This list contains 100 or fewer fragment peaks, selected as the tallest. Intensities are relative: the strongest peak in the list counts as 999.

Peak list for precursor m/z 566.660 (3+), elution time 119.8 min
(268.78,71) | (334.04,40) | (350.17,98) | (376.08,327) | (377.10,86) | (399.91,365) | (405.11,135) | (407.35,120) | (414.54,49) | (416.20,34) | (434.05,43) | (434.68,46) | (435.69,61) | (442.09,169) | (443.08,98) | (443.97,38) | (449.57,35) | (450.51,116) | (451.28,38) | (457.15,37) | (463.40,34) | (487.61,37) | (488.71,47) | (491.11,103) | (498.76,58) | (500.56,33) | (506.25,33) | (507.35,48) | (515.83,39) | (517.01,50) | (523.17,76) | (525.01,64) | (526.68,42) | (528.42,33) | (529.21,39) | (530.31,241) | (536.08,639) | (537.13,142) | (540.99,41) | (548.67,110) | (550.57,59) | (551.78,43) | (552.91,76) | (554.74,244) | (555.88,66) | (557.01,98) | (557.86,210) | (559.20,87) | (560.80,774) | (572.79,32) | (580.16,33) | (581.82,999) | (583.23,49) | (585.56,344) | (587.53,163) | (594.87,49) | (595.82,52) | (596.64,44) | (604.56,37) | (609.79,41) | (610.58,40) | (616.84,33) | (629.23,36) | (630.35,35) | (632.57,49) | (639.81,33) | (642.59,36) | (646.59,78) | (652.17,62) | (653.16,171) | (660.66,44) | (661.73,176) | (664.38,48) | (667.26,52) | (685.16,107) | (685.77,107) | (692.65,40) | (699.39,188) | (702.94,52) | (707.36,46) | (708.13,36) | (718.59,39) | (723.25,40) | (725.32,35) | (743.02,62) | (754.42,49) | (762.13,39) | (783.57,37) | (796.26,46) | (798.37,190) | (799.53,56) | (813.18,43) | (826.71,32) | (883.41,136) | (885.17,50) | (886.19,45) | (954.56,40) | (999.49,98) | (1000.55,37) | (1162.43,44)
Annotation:
- y_1, 376.08
- y_2, 536.08
- y_3, 699.39
- y_3^2, 350.17
- y_4, 813.18
- y_4^2, 407.35
- y_5^2, 450.51
- b_5, 685.16
- b_6, 798.37
- b_6^2, 399.91
- b_8, 999.49
- b_9, 1162.43
- b_9^2, 581.82
- b_10^2, 661.73
- b_8-18^2, 491.11
- parent-18^3, 560.80
- y_1 M+1, 377.10
- y_2 M+1, 537.13
- b_6 M+1, 799.53
- b_8 M+1, 1000.55
Candidate sequences:
1) (+229.16)-ILGTAISNYC(+57.02)K(+229.16), very high, 99%
Formula: C70[13C]8H130N16[15N]2O21S
Cleavages seen: 6 of 10
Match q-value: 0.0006
Order taken from the database: I1-A5

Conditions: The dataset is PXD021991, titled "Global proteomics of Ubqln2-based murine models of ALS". Species listed for the study: Homo sapiens and Mus musculus. The sample: material: hippocampus; tmt channels: Ubqln2 knockout and wild type littermates mixed; method: TMT10-plex SPS-MS3, Orbitrap Fusion; fraction: 10. Enzyme used for proteolysis: trypsin. Fragmented using CID. Fragment m/z values are accurate only to about 0.5.